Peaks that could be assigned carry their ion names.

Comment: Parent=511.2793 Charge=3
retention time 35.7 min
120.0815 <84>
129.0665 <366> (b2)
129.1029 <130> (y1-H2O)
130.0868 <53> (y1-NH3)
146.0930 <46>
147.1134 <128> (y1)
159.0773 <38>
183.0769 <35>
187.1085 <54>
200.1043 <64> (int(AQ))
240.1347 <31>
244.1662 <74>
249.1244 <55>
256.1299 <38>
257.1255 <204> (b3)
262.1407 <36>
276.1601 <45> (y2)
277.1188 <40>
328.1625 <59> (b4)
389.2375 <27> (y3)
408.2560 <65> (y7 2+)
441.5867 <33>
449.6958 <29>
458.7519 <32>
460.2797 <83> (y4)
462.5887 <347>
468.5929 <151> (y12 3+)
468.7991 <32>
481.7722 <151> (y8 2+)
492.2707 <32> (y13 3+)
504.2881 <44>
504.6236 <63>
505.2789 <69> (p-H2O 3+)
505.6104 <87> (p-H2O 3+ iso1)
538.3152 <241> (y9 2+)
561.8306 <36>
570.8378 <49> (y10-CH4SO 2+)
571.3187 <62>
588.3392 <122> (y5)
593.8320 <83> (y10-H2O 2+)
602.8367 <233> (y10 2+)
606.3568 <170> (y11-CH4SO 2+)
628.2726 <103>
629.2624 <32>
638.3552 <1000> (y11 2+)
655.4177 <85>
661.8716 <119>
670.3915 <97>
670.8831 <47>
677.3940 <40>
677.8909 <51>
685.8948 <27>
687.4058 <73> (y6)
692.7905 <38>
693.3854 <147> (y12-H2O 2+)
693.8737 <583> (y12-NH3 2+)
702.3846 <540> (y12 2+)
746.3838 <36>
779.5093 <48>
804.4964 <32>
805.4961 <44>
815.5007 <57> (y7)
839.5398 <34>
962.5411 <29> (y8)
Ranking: {"GAQAELM(ox)KVQALEK": "99%"}
Mods: oxidation on M7; Calculated mass: 1530.8076 Da; Mass error: +5.5 ppm; Matched intensity: 71%; Cleavages seen: 13 of 13; Source protein: Calcium/calmodulin-dependent protein kinase type IV (CAMK4, Q16566); Protein positions: 389-402; Observed mass: 1530.816 Da; Order not shown by the fragments: none

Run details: Material from Homo sapiens was analysed. Protease for the digest: trypsin. Fragmentation was done with HCD.